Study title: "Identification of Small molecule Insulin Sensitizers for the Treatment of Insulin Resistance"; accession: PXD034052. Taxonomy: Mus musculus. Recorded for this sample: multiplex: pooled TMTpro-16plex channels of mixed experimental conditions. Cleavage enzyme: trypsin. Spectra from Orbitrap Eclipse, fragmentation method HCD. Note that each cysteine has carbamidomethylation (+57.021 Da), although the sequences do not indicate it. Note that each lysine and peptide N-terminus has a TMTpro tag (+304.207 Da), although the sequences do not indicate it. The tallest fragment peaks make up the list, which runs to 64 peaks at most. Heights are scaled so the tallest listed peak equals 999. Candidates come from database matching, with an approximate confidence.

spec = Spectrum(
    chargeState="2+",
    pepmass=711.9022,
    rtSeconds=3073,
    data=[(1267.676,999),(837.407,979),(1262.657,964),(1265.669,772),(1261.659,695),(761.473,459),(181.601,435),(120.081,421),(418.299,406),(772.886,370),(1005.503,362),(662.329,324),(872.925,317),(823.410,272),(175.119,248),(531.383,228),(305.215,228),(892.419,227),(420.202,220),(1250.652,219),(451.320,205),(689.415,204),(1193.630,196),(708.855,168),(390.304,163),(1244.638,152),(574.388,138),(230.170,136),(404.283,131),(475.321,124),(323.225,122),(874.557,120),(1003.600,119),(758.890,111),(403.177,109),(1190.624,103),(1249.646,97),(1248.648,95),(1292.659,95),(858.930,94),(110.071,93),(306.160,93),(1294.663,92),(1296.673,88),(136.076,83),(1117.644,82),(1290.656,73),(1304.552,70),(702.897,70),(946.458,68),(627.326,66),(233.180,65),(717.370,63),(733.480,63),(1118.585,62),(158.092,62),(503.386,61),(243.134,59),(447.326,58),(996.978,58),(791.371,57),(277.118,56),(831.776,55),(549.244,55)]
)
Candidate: LITEIENMR
Match confidence: confident
Chemical formula: C55[13C]7H108N14[15N]2O19S
Monoisotopic mass: 1421.7873 Da
Matched intensity: 28%
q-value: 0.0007
Protein: Pre-mRNA-processing factor 39 (Prpf39, Q8K2Z2)
Protein positions: 299-307
Measured neutral mass: 1421.790 Da
Stretches of unproven order: none
Peak identities: y1-NH3+ 158.092; y1+ 175.119; tag ion 305.215; y2+ 306.160; a1+ 390.304; y3-NH3+ 403.177; b1+ 418.299; y3+ 420.202; a2+ 503.386; b2+ 531.383; y4+ 549.244; y5+ 662.329; precursor-H2O++ 702.897; a4+ 733.480; b4+ 761.473; y6+ 791.371; b5+ 874.557; y7+ 892.419; b6+ 1003.600; y8+ 1005.503; b7+ 1117.644